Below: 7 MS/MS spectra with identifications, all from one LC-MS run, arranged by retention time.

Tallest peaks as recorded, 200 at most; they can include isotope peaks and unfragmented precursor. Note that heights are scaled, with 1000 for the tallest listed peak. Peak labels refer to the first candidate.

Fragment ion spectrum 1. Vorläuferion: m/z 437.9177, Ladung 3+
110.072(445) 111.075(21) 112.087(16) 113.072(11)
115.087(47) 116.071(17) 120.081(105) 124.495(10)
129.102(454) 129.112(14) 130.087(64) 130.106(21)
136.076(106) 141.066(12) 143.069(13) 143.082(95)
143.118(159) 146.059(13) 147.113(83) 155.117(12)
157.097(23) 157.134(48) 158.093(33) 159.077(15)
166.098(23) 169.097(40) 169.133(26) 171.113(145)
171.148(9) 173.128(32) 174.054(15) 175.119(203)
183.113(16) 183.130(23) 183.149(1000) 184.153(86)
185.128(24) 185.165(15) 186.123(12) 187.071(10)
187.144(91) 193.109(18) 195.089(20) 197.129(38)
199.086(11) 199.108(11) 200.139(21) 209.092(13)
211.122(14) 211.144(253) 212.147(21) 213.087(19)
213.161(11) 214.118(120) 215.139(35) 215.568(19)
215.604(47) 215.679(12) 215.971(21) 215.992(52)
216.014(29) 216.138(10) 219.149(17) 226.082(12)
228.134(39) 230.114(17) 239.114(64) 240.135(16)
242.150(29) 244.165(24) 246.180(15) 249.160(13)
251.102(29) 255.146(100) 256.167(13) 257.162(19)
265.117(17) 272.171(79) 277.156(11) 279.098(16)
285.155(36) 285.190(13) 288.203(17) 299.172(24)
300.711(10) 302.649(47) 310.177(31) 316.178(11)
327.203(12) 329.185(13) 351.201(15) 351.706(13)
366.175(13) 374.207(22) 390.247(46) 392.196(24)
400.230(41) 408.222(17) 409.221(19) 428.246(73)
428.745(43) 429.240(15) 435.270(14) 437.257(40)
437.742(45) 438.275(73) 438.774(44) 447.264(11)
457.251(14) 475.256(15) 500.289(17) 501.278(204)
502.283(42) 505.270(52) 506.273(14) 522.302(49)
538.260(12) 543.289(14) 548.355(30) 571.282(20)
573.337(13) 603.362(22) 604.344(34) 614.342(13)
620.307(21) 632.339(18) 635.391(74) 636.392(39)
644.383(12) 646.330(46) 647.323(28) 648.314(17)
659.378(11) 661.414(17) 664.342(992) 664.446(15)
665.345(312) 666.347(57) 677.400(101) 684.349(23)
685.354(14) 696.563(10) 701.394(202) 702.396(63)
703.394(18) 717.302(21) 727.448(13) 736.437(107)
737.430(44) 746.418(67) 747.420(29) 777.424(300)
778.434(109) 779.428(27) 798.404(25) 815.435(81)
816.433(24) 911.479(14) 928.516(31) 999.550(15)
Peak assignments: [(112.09, "R-NH3 immonium"), (129.11, "R immonium"), (143.12, "a2"), (158.09, "y1-NH3"), (171.11, "b2"), (175.12, "y1"), (242.15, "b3"), (351.20, "y6²⁺"), (351.71, "y6²⁺ iso1"), (390.25, "y3"), (408.22, "y7²⁺"), (500.29, "y9²⁺"), (505.27, "y4"), (506.27, "y4 iso1"), (604.34, "y5"), (701.39, "y6"), (702.40, "y6 iso1"), (703.39, "y6 iso2"), (798.40, "y7-NH3"), (815.44, "y7"), (816.43, "y7 iso1"), (928.52, "y8"), (999.55, "y9")]
Candidates, best first: {"VAAAALNPVDSKR": 0.90}
Elemental formula: C56H98N18O18; Error: +0.5 ppm; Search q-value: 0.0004; Protein's organism: Brachypodium distachyon

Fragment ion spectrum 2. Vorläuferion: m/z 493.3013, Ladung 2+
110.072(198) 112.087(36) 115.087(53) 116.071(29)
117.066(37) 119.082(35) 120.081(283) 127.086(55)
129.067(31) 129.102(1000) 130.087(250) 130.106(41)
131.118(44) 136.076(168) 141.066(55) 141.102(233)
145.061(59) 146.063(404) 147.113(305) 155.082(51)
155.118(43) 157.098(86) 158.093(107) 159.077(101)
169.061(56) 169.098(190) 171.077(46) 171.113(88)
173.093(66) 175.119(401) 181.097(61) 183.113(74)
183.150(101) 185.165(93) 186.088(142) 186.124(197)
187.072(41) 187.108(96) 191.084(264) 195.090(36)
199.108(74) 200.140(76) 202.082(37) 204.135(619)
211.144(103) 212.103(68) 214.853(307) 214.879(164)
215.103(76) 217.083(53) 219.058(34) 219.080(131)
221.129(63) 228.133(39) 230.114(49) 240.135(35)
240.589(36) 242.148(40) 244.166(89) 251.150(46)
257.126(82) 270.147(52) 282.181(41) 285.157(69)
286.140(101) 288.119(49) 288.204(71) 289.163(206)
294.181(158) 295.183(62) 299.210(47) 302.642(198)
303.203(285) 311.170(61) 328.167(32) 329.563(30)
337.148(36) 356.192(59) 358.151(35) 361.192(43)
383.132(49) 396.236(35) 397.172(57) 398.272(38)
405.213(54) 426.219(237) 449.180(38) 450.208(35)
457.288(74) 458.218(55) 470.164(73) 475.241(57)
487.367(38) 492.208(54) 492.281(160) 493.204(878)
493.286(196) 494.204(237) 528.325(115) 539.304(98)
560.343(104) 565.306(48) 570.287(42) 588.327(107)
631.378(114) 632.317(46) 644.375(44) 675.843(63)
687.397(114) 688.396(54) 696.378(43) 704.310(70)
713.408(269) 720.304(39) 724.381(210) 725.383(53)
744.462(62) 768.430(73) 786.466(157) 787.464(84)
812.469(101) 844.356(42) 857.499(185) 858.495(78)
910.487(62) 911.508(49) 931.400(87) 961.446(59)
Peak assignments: [(112.09, "R-NH3 immonium"), (158.09, "y1-NH3"), (175.12, "y1"), (183.11, "b2-NH3"), (200.14, "b2"), (282.18, "b3-NH3"), (289.16, "y2"), (299.21, "b3"), (398.27, "b4"), (458.22, "y3-NH3"), (475.24, "y3"), (588.33, "y4"), (687.40, "y5"), (688.40, "y5 iso1"), (786.47, "y6"), (787.46, "y6 iso1"), (857.50, "y7"), (858.50, "y7 iso1")]
Candidates, best first: {"KAVVLWNR": 0.90}
Elemental formula: C46H76N14O10; Error: +1.2 ppm; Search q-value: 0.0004; Protein's organism: Brachypodium distachyon

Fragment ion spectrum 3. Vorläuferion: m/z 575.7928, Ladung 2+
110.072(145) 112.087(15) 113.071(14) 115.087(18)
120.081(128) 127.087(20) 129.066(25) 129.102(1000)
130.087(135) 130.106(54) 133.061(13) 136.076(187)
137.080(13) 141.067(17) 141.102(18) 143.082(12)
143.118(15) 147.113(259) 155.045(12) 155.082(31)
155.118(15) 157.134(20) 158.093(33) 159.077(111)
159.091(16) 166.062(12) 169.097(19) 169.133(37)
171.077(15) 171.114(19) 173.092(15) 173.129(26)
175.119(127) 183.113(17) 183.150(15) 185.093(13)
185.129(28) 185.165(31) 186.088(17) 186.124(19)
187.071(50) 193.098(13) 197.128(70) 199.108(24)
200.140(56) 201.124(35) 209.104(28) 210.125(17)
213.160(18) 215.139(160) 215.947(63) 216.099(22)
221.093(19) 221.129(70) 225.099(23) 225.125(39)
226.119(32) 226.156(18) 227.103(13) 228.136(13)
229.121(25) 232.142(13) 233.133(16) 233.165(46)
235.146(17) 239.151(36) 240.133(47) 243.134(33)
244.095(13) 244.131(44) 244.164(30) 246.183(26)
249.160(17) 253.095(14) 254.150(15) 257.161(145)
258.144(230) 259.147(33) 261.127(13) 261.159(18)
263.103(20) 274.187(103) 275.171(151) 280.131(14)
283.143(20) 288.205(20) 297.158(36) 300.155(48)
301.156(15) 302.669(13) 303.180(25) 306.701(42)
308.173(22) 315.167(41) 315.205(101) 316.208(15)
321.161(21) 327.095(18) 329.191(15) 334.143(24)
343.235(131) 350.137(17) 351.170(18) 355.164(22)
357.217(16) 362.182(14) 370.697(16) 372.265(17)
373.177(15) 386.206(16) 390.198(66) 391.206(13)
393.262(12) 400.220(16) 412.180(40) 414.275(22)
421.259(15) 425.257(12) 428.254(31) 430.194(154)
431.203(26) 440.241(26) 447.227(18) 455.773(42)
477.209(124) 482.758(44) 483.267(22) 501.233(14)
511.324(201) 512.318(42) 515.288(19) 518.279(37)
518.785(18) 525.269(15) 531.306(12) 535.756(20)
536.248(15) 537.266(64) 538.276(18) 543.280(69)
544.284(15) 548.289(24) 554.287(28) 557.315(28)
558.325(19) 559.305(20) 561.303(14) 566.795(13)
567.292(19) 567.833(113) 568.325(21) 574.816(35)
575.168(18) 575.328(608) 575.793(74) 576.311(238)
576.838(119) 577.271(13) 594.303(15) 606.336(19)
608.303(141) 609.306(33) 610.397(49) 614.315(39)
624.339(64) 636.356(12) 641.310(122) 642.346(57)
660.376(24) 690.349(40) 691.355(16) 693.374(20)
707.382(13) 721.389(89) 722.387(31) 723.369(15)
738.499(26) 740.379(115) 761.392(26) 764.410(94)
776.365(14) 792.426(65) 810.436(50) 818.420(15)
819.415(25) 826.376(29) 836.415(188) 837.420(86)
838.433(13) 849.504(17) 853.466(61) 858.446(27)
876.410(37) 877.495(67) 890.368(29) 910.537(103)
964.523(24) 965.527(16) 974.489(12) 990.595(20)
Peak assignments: [(129.10, "y1-H2O"), (130.09, "y1-NH3"), (130.11, "y1-H2O iso1"), (136.08, "Y immonium"), (137.08, "Y immonium iso1"), (147.11, "y1"), (183.11, "b2-NH3"), (200.14, "b2"), (244.13, "y2-NH3"), (261.16, "y2"), (297.16, "b3-H2O"), (315.17, "b3"), (357.22, "y3-NH3"), (412.18, "b4-H2O"), (430.19, "b4"), (575.79, "prec²⁺"), (624.34, "y5"), (721.39, "y6"), (722.39, "y6 iso1"), (836.42, "y7"), (837.42, "y7 iso1")]
Candidates, best first: {"KADDPYSINK": 0.99}
Elemental formula: C50H79N13O18; Error: +3.9 ppm; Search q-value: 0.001; Protein's organism: Brachypodium distachyon

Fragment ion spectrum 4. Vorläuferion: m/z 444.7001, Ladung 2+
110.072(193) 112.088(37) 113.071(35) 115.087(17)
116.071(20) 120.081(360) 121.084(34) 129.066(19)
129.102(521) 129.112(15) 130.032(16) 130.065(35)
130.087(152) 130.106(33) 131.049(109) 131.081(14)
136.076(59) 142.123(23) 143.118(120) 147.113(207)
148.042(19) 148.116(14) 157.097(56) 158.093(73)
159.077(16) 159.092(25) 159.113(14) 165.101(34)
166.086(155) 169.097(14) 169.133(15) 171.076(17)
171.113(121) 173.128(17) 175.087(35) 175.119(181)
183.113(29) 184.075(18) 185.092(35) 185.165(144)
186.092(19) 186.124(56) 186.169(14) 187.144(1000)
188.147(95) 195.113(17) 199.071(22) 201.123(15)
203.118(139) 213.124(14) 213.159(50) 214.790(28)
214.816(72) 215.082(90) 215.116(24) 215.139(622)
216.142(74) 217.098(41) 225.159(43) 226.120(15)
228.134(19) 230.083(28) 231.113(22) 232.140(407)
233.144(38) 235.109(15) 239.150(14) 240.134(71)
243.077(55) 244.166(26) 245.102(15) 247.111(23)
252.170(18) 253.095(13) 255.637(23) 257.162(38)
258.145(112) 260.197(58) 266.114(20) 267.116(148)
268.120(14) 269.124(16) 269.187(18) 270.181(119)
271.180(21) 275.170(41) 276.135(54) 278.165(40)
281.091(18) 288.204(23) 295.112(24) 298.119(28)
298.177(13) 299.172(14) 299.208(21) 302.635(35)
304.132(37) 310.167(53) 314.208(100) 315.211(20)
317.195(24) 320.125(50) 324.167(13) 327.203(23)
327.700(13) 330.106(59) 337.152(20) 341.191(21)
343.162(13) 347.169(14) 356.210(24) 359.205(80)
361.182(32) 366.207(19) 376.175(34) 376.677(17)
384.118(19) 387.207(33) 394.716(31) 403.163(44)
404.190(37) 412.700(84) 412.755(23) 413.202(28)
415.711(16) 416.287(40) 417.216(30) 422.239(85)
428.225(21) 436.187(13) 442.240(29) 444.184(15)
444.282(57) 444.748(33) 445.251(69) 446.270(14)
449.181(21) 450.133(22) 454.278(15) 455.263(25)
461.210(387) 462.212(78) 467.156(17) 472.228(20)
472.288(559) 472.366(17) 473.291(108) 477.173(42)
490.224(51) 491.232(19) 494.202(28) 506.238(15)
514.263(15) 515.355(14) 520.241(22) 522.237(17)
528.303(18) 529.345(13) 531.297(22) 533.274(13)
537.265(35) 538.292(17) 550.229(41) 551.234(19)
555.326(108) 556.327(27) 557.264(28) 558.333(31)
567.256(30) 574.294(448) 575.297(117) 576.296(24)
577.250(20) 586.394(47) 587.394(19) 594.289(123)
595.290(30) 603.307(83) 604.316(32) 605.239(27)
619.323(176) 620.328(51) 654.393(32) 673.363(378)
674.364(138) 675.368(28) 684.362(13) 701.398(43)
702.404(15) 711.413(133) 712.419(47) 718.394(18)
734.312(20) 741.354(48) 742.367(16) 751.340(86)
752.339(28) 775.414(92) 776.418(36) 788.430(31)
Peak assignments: [(120.08, "F immonium"), (121.08, "F immonium iso1"), (129.10, "y1-H2O"), (130.09, "y1-NH3"), (147.11, "y1"), (148.12, "y1 iso1"), (231.11, "b2-CH4SO"), (257.16, "y2-H2O"), (258.15, "y2-NH3"), (267.12, "a2"), (268.12, "a2 iso1"), (275.17, "y2"), (295.11, "b2"), (403.16, "b4-CH4SO"), (412.70, "prec-CH4SO²⁺"), (413.20, "prec-CH4SO²⁺ iso1"), (422.24, "y3"), (436.19, "prec-NH3²⁺"), (467.16, "b4"), (520.24, "y4-NH3"), (537.27, "y4"), (550.23, "b5-CH4SO"), (551.23, "b5-CH4SO iso1"), (594.29, "y5"), (595.29, "y5 iso1"), (741.35, "y6")]
Candidates, best first: {"M(ox)FGDFQK": 0.90}
Elemental formula: C40H57N9O12S; Error: +1.0 ppm; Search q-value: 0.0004

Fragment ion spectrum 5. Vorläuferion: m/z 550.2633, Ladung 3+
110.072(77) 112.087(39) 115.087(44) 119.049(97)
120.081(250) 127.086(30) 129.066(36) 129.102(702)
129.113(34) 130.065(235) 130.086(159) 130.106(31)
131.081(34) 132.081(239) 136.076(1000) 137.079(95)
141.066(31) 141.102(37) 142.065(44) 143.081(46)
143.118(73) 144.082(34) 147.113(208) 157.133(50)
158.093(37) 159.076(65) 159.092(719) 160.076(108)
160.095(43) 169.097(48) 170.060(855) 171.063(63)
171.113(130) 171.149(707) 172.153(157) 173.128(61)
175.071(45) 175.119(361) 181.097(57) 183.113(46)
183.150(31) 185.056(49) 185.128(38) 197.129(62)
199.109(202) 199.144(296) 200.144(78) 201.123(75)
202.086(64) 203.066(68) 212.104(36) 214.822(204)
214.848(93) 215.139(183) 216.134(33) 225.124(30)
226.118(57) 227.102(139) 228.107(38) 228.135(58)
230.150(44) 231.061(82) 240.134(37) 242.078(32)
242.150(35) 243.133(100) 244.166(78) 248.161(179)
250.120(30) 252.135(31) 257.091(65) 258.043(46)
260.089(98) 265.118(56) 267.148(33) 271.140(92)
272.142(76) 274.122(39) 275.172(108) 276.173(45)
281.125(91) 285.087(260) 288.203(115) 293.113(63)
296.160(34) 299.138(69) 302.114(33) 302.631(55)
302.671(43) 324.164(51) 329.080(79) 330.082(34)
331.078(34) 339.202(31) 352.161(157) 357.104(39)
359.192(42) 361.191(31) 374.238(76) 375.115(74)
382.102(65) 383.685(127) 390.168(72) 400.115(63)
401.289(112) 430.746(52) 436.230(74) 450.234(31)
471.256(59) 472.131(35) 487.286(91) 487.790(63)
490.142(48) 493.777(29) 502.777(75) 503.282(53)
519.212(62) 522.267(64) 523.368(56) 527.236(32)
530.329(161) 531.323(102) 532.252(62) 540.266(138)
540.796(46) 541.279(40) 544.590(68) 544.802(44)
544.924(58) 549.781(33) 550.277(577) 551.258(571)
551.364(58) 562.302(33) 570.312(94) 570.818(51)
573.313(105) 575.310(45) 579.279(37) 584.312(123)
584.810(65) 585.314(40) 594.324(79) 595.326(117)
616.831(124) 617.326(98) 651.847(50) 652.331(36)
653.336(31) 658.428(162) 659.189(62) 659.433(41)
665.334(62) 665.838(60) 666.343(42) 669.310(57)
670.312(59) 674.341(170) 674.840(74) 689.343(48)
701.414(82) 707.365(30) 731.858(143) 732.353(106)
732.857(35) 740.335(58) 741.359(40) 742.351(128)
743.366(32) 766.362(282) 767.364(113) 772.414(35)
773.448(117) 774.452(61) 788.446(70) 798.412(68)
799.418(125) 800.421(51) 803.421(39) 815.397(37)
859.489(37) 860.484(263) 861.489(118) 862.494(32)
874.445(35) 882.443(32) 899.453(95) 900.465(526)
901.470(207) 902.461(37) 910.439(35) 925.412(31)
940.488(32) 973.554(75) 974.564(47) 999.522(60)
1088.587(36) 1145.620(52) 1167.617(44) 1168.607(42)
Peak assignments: [(112.09, "R-NH3 immonium"), (129.11, "R immonium"), (158.09, "y1-NH3"), (159.09, "W immonium"), (160.10, "W immonium iso1"), (175.12, "y1"), (242.08, "int. DSG-H2O"), (260.09, "int. DSG"), (274.12, "a2"), (288.20, "y2"), (302.11, "b2"), (375.12, "int. DDSG"), (401.29, "y3"), (430.75, "y7²⁺"), (487.29, "y8²⁺"), (487.79, "y8²⁺ iso1"), (530.33, "y4"), (544.59, "prec-NH3³⁺"), (544.80, "y9²⁺"), (544.92, "prec-NH3³⁺ iso1"), (573.31, "y10²⁺"), (616.83, "y11²⁺"), (658.43, "y5"), (659.43, "y5 iso1"), (665.33, "y12-H2O²⁺"), (665.84, "y12-H2O²⁺ iso1"), (666.34, "y12-H2O²⁺ iso2"), (674.34, "y12²⁺"), (674.84, "y12²⁺ iso1"), (731.86, "y13²⁺"), (732.35, "y13²⁺ iso1"), (732.86, "y13²⁺ iso2"), (773.45, "y6"), (774.45, "y6 iso1"), (860.48, "y7"), (861.49, "y7 iso1"), (862.49, "y7 iso2"), (973.55, "y8"), (974.56, "y8 iso1"), (1088.59, "y9"), (1145.62, "y10")]
Candidates, best first: {"WDDSGDLSDKEIIR": 0.90}
Elemental formula: C70H109N19O27; Error: -3.6 ppm; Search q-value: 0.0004; Protein's organism: Brachypodium distachyon
Apparently also in the isolation window: VVTGFGYVGAK (2+, m/z 549.31): y1 147.11, b2 199.14, y3 275.17, y4 374.24, y6 594.32, y8 798.41

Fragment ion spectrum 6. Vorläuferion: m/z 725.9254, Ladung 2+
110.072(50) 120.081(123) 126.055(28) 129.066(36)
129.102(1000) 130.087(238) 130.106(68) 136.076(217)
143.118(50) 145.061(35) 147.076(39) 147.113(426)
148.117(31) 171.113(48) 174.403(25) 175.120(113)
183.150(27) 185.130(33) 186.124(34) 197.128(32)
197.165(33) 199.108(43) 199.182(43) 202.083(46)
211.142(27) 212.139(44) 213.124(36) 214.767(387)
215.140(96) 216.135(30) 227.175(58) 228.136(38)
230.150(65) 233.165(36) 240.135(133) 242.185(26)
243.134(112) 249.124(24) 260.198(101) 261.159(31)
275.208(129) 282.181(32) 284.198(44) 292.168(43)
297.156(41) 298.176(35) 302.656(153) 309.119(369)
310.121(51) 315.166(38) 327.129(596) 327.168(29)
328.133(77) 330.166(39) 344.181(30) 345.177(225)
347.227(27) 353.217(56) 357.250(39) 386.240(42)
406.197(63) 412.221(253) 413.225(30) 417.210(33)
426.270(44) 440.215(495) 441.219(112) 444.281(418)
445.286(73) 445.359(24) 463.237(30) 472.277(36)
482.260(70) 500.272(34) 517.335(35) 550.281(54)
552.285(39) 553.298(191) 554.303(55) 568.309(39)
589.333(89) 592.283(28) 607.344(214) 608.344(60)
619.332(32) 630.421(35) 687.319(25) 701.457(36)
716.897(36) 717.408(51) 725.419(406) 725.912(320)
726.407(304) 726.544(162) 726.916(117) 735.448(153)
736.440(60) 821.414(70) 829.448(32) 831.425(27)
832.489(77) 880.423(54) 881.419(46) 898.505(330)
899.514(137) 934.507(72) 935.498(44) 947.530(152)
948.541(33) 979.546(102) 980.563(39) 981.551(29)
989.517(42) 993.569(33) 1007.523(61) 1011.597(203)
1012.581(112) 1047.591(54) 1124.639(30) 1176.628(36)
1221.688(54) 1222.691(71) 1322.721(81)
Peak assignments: [(120.08, "F immonium"), (129.10, "y1-H2O"), (130.09, "y1-NH3"), (130.11, "y1-H2O iso1"), (147.11, "y1"), (148.12, "y1 iso1"), (212.14, "b2-H2O"), (213.12, "b2-NH3"), (230.15, "b2"), (275.21, "y2"), (386.24, "y3-H2O"), (444.28, "a4"), (445.29, "a4 iso1"), (472.28, "b4"), (517.34, "y4"), (630.42, "y5"), (701.46, "y6"), (717.41, "prec-NH3²⁺"), (821.41, "b7"), (832.49, "y7"), (934.51, "b8"), (1047.59, "b9"), (1176.63, "b10"), (1221.69, "y10"), (1222.69, "y10 iso1"), (1322.72, "y11")]
Candidates, best first: {"KTELFMALIEKK": 0.99}
Elemental formula: C67H115N15O18S; Error: +6.7 ppm; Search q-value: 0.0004; Protein's organism: Brachypodium distachyon

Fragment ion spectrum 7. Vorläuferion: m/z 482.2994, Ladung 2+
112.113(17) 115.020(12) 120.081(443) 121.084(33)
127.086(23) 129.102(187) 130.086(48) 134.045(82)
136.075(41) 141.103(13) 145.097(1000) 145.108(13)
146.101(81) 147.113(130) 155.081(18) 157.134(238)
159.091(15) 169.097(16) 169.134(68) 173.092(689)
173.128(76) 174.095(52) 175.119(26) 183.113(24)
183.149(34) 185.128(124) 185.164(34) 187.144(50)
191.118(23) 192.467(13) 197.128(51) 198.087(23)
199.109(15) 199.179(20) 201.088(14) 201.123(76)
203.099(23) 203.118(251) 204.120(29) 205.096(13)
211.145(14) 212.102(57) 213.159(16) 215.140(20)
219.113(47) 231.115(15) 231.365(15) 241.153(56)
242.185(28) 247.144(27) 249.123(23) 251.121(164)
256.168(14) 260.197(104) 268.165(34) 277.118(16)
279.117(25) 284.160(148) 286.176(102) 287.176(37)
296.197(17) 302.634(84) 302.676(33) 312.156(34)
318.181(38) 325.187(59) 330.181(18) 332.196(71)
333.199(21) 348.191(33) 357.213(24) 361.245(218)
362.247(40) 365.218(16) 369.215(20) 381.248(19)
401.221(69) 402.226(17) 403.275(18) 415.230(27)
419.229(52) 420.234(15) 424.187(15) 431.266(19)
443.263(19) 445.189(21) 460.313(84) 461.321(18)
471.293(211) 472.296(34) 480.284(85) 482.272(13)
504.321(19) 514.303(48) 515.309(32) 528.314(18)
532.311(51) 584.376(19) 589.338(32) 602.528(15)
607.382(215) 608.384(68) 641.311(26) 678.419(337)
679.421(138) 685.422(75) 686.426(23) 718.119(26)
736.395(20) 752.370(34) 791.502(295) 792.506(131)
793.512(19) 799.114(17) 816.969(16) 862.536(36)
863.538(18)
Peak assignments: [(120.08, "F immonium"), (121.08, "F immonium iso1"), (129.10, "y1-H2O"), (130.09, "y1-NH3"), (145.10, "a2"), (146.10, "a2 iso1"), (147.11, "y1"), (155.08, "b2-H2O"), (157.13, "int. AL-CO"), (173.09, "b2"), (173.13, "int. VT-CO"), (174.10, "b2 iso1"), (183.11, "int. VT-H2O"), (185.13, "int. AL"), (187.14, "int. TL-CO"), (191.12, "int. AF-CO"), (197.13, "int. TL-H2O"), (201.12, "int. VT"), (215.14, "int. TL"), (219.11, "int. AF"), (242.19, "y2-H2O"), (247.14, "int. FV"), (260.20, "y2"), (268.17, "b3-H2O"), (286.18, "b3"), (318.18, "int. AFV"), (330.18, "int. FVT-H2O"), (332.20, "int. LAF"), (333.20, "int. LAF iso1"), (348.19, "int. FVT"), (357.21, "b4"), (361.25, "y3"), (362.25, "y3 iso1"), (419.23, "int. AFVT"), (420.23, "int. AFVT iso1"), (431.27, "int. LAFV"), (460.31, "y4"), (461.32, "y4 iso1"), (607.38, "y5"), (608.38, "y5 iso1"), (678.42, "y6"), (679.42, "y6 iso1"), (791.50, "y7"), (792.51, "y7 iso1"), (793.51, "y7 iso2"), (862.54, "y8"), (863.54, "y8 iso1")]
Candidates, best first: {"TALAFVTLK": 0.99}
Elemental formula: C46H78N10O12; Error: +4.3 ppm; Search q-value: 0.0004; Protein's organism: Brachypodium distachyon

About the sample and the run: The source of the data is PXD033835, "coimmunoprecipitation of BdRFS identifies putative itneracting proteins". The material is from Brachypodium distachyon. Experimental condition: material: leaf; health: healthy; extract: co-immunoprecipitation eluate, in-gel trypsin digest. The digesting enzyme was trypsin. Instrument = Q Exactive HF; fragmentation = HCD.